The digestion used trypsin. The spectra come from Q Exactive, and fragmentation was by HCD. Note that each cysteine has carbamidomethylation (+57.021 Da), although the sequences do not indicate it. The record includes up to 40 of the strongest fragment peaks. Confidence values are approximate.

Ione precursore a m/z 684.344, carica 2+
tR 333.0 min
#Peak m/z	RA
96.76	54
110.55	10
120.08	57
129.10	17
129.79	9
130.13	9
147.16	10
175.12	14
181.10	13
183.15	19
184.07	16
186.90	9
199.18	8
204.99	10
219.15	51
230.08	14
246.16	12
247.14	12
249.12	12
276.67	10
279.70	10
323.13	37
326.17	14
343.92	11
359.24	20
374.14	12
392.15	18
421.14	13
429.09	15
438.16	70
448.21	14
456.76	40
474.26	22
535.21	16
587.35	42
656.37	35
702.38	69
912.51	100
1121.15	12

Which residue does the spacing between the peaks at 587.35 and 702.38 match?
The step is 115.03; aspartate (D) has residue mass 115.03 and matches it.

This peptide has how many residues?
12 amino acid residues.

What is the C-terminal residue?
Arginine (R)

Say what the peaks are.
y1+ +R (175.12); y2+ +A (246.16); y3+ +L (359.24); y4+ +D (474.26); y5+ +I (587.35); y6+ +D (702.38); y8+ +PI (912.51); y8++ (456.76); b3-H2O+ (323.13); b4-H2O+ (438.16); b5-H2O+ (535.21); internal ND (230.08); internal DPI (326.17)

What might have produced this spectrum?
EPNDPIDIDLAR
Reliability: 99%

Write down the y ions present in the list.
y1, y2, y3, y4, y5, y6 and y8.